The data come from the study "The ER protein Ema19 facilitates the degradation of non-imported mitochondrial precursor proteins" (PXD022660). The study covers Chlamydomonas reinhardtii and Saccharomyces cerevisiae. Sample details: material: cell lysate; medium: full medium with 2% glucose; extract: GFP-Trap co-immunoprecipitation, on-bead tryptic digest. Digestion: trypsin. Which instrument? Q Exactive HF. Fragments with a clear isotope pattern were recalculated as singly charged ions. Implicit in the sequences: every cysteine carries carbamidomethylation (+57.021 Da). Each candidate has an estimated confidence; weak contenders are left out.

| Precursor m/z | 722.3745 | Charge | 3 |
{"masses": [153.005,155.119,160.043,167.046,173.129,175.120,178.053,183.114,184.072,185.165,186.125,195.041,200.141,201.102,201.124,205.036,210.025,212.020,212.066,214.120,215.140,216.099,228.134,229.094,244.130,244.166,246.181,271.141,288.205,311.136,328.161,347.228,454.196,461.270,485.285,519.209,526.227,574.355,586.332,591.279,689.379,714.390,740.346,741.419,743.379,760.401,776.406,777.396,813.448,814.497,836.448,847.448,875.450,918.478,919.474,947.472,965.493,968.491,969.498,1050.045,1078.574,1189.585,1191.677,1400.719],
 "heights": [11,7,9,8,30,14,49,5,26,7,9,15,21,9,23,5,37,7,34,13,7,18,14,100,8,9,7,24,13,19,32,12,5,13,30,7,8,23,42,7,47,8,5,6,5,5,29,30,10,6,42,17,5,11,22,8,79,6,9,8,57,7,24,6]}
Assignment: NNVNTTSDKLIEFDLNTVK [near certain, 99%]
PTMs: none
Molecular formula: C93H153N25O34
Monoisotopic mass: 2164.1012 Da
Matched intensity: 54%
Backbone bonds with an ion: 10 of 18
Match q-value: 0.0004
Protein's organism: Saccharomyces cerevisiae
Matched peaks:
m/z 173.129: int(TV-CO)
m/z 183.114: int(TV-H2O)
m/z 186.125: int(NV-CO)
m/z 200.141: int(LN-CO)
m/z 201.124: int(TV)
m/z 212.066: b2-NH3
m/z 214.120: int(NV)
m/z 216.099: int(NT)
m/z 228.134: int(LN)
m/z 229.094: b2
m/z 244.130: int(DK)
m/z 246.181: y2
m/z 311.136: b3-NH3
m/z 328.161: b3
m/z 347.228: y3
m/z 461.270: y4
m/z 526.227: b5-NH3
m/z 574.355: y5
m/z 689.379: y6
m/z 836.448: y7
m/z 919.474: y16^2
m/z 947.472: y8-H2O
m/z 965.493: y8
m/z 1078.574: y9